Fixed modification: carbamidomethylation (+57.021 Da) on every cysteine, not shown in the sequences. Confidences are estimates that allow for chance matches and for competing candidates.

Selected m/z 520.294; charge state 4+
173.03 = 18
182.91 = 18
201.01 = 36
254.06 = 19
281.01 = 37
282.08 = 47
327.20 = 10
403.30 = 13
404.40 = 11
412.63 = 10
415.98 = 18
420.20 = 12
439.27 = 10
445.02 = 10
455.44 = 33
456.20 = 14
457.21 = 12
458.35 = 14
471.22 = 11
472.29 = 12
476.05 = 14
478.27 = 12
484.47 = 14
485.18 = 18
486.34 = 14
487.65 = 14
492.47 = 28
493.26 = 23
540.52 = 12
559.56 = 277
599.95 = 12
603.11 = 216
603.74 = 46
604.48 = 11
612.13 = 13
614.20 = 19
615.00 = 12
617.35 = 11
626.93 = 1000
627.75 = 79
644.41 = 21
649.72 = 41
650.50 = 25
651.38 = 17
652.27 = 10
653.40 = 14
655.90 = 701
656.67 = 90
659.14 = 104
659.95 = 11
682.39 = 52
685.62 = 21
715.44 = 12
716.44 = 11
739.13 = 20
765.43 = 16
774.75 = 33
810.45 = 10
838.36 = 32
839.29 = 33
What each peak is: 201.01 = b2; 455.44 = y12+++; 559.56 = y16+++; 603.11 = y17+++; 626.93 = y18+++; 644.41 = y5; 655.90 = y19+++; 774.75 = y14++; 838.36 = y16++; 839.29 = b17++
Best candidate: ISAMGAAIHNAVNIAEIVKR (99%)
Molecular formula: C90H156N28O26S | Theoretical neutral mass: 2077.1466 Da | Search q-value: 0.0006 | Residues the ladder does not order: G5-A6, A7-I8, H9-A15, E16-I17, V18-R20

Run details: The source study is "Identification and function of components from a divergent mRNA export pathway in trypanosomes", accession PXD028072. The sample originates from Trypanosoma cruzi Dm28c. Sample conditions: strain: Dm28c; treatment: pull-down bait TcSub2. The digest was prepared with trypsin. The measurements were made on LTQ Orbitrap XL ETD. Fragments were measured at unit resolution, so match them within 0.5 m/z.